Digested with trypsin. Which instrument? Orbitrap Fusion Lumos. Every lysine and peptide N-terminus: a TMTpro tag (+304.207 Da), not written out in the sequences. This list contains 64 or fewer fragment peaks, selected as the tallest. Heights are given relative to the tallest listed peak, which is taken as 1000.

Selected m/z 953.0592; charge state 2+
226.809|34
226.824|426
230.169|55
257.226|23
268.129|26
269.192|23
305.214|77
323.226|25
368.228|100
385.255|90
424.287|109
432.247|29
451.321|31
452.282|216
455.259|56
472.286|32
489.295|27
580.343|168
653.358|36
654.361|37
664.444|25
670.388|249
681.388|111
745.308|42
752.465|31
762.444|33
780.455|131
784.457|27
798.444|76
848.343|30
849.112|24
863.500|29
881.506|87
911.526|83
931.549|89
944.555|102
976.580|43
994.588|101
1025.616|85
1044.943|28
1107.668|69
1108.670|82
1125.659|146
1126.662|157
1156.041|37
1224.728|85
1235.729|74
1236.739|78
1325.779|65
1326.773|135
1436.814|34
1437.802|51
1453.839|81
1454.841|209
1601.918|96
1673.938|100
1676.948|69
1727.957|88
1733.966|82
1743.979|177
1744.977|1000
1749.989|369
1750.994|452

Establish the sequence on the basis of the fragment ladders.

Neutral mass 1904.104 Da (precursor m/z 953.0592, 2+).

y series, reading in from the C-terminus, initial value water plus a proton (19.018):
y? 385.255: +366.237 = residues left unassigned
y? 472.286: +87.031 = S
y? 670.388: +198.102 = a mass that would fit P + T
y? 798.444: +128.056 = Q
y? 911.526: +113.082 = L/I
y? 1125.659: +214.133 = a mass that would fit L/I + T
y? 1224.728: +99.069 = V
y? 1325.779: +101.051 = T
y? 1453.839: +128.060 = Q
The whole peptide (MH+) lies 451.27 above the last y ion, matching F with the terminal +304.21

In the b series, reading runs from the N-terminus and begins at a proton (1.007):
b1 452.282: +451.275 = F with the terminal +304.21
b2 580.343: +128.061 = Q
b3 681.388: +101.045 = T
b4 780.455: +99.067 = V
b5 881.506: +101.051 = T
b6 994.588: +113.082 = L/I
b7 1107.668: +113.080 = L/I
b8 1235.729: +128.061 = Q

Putting the steps together: FQTVTLLQ<gap 198.102>S<gap 366.237>. This is not a full sequence. I and L are not distinguished.

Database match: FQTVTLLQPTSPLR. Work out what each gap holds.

PT accounts for the 198.102 gap (calc. 198.100).
PLR accounts for the 366.237 gap (calc. 366.238).
Calculated mass 1904.106 Da; observed 1904.104 Da.

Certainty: 99%
Explained peaks: 385.255 y3 | 472.286 y4 | 670.388 y6 | 798.444 y7 | 911.526 y8 | 1125.659 y10 | 1224.728 y11 | 1325.779 y12 | 1453.839 y13 | 452.282 b1 | 580.343 b2 | 681.388 b3 | 780.455 b4 | 881.506 b5 | 994.588 b6 | 1107.668 b7 | 1235.729 b8 | 368.228 y3-NH3 | 455.259 y4-NH3 | 653.358 y6-NH3 | 1436.814 y13-NH3 | 762.444 b4-H2O | 863.500 b5-H2O | 976.580 b6-H2O | 424.287 a1 | 752.465 a4 | 305.214 whole tag | 1108.670 b7 iso1 | 1126.662 y10 iso1 | 1236.739 b8 iso1